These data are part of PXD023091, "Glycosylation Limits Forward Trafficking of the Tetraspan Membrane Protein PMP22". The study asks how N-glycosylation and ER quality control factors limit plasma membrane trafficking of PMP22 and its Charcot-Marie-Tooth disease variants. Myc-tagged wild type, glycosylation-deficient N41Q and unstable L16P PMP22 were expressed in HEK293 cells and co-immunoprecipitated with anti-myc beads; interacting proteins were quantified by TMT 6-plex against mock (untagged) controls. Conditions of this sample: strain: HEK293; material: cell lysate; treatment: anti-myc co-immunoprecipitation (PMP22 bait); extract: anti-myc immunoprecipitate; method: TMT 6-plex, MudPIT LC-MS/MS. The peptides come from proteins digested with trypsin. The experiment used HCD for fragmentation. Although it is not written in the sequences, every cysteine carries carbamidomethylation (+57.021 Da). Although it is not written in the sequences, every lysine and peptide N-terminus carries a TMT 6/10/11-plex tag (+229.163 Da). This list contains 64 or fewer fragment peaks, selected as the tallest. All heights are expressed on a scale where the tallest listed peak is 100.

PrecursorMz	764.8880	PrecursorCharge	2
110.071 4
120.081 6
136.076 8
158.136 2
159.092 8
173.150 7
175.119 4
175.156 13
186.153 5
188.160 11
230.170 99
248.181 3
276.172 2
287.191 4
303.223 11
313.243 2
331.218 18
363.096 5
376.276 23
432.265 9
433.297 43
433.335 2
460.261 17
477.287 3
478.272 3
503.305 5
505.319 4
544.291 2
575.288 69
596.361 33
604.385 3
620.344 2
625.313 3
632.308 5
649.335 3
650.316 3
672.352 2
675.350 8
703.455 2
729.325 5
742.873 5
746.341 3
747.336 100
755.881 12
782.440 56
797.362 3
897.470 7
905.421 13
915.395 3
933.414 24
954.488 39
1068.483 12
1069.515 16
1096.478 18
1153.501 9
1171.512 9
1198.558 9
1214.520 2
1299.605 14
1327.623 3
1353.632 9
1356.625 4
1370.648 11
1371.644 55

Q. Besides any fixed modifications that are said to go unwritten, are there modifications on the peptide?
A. None to report.

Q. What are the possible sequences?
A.
1. TEDGDWYGK (99%)

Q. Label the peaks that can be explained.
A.
y(1) 376.276
y(2) 433.297
y(3) 596.361
y(4) 782.440
y(5) 897.470
y(6) 954.488
y(7) 1069.515
y(8) 1198.558
b(1) 331.218
b(2) 460.261
b(3) 575.288
b(4) 632.308
b(5) 747.336
b(6) 933.414
b(7) 1096.478
b(8) 1153.501
b(5)-H2O 729.325
a(1) 303.223
a(2) 432.265
a(6) 905.421
a(7) 1068.483
p-H2O++ 755.881
imm Y 136.076
imm W 159.092
intact tag 230.170